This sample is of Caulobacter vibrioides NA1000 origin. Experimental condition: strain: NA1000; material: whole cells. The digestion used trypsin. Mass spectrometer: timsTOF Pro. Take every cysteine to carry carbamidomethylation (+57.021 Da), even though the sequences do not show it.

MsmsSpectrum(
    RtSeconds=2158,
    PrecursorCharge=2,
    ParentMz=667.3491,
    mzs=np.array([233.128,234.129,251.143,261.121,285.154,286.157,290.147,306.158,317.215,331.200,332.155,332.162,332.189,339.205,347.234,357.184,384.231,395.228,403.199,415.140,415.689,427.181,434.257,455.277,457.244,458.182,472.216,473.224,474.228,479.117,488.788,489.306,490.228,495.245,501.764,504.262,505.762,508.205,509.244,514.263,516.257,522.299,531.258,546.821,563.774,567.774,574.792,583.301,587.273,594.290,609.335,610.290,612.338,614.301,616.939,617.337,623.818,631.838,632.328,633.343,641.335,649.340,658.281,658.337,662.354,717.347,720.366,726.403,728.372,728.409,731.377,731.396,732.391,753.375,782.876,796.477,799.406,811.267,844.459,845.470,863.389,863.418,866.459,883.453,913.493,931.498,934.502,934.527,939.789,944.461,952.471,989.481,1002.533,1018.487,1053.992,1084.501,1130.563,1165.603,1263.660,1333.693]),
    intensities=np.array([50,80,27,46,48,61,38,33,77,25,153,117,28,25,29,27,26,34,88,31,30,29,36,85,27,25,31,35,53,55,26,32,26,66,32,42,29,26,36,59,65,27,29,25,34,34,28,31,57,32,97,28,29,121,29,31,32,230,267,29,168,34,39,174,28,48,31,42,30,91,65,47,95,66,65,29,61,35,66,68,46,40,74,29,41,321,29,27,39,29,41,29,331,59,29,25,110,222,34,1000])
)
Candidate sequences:
  APYASINYHIGK (about even, 50%)
  APYASLNYHIGK (about even, 50%)
Measured neutral mass: 1332.684 Da
Fragment matches for the first candidate:
y3 +IGK: 317.215
y5 +YH: 617.337
y6 +N: 731.377
y7 +I: 844.459
y8 +S: 931.498
y9 +A: 1002.533
y9^2: 501.764
y10 +Y: 1165.603
y10^2: 583.301
y11^2 +P: 631.838
b3 +APY: 332.162
b4 +A: 403.199
b5 +S: 490.228
b7 +IN: 717.347
b9^2 +YH: 509.244
b10 +I: 1130.563
b11^2 +G: 594.290
y8-H2O: 913.493
y8-H2O^2: 457.244
y10-NH3^2: 574.792
b5-H2O: 472.216
b8-NH3: 863.389
prec-H2O^2: 658.337
prec: 1333.693
y7 iso1: 845.470